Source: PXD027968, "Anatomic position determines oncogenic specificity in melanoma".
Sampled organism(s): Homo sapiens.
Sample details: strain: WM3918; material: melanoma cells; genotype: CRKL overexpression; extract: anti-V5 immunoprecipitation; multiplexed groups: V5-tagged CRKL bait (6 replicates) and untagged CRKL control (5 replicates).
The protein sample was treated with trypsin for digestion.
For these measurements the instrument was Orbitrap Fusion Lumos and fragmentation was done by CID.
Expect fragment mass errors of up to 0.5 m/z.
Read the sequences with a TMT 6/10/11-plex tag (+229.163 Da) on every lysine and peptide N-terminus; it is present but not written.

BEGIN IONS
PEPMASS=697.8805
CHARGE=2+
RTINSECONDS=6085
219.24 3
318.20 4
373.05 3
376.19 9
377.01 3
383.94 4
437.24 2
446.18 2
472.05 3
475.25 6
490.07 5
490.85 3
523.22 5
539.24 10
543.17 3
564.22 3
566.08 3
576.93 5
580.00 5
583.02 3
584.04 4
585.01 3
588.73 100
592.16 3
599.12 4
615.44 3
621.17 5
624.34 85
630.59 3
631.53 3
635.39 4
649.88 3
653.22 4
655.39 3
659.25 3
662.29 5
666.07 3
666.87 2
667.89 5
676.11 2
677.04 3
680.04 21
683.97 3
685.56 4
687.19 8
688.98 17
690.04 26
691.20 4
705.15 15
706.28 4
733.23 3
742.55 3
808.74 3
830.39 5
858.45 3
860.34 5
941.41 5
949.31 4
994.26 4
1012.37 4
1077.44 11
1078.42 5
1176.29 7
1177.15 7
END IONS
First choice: FLSQPFQVAE
Confidence in the match: 99%
Other contenders: none
Chemical formula: C63[13C]4H100N13[15N]O18
From protein: ATP synthase F(1) complex subunit beta, mitochondrial (ATP5F1B, P06576)
Location: 463-472
Taxon: Homo sapiens
Cleavage: one end was not made by the enzyme
Peak assignments: 446.18 = y4, 472.05 = b2-H2O, 490.07 = b2, 687.19 = b4-H2O, 688.98 = parent-H2O++, 690.04 = y6, 691.20 = y6 13C, 705.15 = b4, 706.28 = b4 13C, 949.31 = b6, 1077.44 = b7, 1078.42 = b7 13C, 1176.29 = b8